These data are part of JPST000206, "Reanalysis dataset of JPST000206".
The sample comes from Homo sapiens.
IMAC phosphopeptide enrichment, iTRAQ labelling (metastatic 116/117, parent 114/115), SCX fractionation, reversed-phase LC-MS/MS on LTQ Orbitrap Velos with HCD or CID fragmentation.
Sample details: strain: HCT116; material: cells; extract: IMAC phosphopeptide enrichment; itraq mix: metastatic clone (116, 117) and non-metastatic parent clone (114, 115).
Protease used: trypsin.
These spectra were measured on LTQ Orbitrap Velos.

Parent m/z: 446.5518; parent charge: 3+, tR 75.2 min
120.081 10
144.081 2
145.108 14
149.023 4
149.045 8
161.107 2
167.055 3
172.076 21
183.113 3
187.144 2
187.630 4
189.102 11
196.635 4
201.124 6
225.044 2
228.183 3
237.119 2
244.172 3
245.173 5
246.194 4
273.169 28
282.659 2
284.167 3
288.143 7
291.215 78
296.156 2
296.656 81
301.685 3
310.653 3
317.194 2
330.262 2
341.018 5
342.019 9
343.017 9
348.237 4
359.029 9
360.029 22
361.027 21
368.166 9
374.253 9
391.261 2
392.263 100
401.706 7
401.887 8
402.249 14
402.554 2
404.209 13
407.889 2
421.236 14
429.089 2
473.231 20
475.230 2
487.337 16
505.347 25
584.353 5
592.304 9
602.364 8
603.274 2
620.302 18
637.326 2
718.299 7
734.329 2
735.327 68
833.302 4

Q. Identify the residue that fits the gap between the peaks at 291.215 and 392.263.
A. Measured gap 101.048 versus residue mass 101.048: a match to threonine (T).

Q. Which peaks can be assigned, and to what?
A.
120.081 → Imm-F
145.108 → intact tag
187.630 → y2-H2O(2+)
196.635 → y2(2+)
244.172 → y3-H2O(2+)
245.173 → a1
273.169 → b1
291.215 → y1
301.685 → y4-H2O(2+)
374.253 → y2-H2O
392.263 → y2
404.209 → b2
473.231 → b3-H3PO4
487.337 → y3-H2O
505.347 → y3
602.364 → y4-H2O
620.302 → b4-H3PO4
735.327 → b5-H3PO4
833.302 → b5

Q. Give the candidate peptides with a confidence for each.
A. [iTRAQ4plex]-QMS[Phospho]FDLTK[iTRAQ4plex], probability 0.99

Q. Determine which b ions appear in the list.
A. b1, b2 and b5.

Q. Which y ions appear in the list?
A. y1, y2 and y3.